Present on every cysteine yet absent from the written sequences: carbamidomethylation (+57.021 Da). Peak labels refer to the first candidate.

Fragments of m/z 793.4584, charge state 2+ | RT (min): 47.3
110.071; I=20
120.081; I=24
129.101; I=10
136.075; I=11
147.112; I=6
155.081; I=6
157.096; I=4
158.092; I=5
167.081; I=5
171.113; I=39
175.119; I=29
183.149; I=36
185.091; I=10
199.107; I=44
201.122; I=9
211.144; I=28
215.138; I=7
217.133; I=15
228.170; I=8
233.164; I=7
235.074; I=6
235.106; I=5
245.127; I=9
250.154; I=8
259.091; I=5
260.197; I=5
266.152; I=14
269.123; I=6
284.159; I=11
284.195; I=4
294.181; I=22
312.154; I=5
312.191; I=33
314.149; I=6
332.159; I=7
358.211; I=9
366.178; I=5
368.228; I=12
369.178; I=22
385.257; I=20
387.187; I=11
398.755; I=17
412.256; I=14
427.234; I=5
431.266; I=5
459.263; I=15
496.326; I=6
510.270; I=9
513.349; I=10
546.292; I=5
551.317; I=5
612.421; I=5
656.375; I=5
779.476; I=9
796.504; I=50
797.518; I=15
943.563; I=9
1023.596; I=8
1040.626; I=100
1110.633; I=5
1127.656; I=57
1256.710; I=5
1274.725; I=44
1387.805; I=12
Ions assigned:
175.119: y(1)
385.257: y(3)
513.349: y(4)
612.421: y(5)
796.504: y(7)
398.755: y(7)^2
943.563: y(8)
1040.626: y(9)
1127.656: y(10)
1274.725: y(11)
1387.805: y(12)
199.107: b(2)
312.191: b(3)
459.263: b(4)
546.292: b(5)
158.092: y(1)-NH3
368.228: y(3)-NH3
496.326: y(4)-NH3
779.476: y(7)-NH3
1023.596: y(9)-NH3
1110.633: y(10)-NH3
1256.710: y(11)-H2O
294.181: b(3)-H2O
171.113: a(2)
284.195: a(3)
431.266: a(4)
157.096: internal-SP-CO
167.081: internal-SP-H2O
183.149: internal-PI-CO
185.091: internal-SP
211.144: internal-PI
217.133: internal-PF-CO
228.170: internal-VK
235.106: internal-FS
245.127: internal-PF
266.152: internal-PSV-H2O
284.159: internal-PSV
314.149: internal-FSP-H2O
332.159: internal-FSP
358.211: internal-PIF
412.256: internal-PSVK
656.375: internal-PFPSVK
120.081: Imm-F
Candidate: TPIFSPFPSVKPLR [99%]
Bonds covered: 10 of 13
Measured neutral mass: 1584.902 Da

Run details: Sample conditions: run type: standard. Fragmentation | HCD. These are synthetic peptides, not a digest.